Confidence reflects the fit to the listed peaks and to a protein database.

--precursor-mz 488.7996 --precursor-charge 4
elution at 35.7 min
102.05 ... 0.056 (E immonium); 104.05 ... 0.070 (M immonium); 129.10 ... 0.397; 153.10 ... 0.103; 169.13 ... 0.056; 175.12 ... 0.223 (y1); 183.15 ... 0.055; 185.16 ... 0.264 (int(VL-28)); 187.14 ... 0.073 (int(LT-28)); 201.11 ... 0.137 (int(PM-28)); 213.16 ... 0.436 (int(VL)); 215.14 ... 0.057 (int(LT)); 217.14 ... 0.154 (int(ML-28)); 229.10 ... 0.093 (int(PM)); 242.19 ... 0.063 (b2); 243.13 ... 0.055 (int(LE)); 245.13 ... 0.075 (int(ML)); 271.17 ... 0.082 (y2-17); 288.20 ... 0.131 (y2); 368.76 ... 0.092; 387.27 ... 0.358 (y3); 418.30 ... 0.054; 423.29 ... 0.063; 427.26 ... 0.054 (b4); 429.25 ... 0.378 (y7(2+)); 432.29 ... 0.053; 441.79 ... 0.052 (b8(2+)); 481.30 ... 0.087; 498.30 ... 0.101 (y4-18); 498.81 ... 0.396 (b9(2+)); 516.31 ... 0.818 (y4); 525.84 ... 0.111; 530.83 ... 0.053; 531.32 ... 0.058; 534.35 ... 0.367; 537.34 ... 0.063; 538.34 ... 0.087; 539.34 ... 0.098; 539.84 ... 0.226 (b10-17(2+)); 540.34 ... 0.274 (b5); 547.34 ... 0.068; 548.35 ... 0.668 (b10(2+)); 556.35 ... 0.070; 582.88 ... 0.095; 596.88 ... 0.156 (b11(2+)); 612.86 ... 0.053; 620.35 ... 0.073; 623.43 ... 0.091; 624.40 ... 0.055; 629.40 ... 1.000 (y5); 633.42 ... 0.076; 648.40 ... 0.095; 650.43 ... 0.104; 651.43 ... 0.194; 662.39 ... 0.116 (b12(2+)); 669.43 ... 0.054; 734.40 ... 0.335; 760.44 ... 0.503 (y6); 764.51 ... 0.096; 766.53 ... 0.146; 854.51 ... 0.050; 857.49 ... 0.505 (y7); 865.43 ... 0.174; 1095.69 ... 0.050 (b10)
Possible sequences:
* KIGQLKLTNVPMLEVLR, high, 99%
Taxon: Akkermansia muciniphila | Residues whose order the peaks leave open: K1-I2, G3-Q4, K6-T8

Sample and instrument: The sample originates from Akkermansia muciniphila ATCC BAA-835. Sample details: strain: MucT (ATCC BAA-835); material: cells; medium: basal medium; treatment: vehicle control; time: 12 h. Peptides were generated by digestion with trypsin. The fragmentation method was HCD, and the measurements were made on Orbitrap Exploris 480.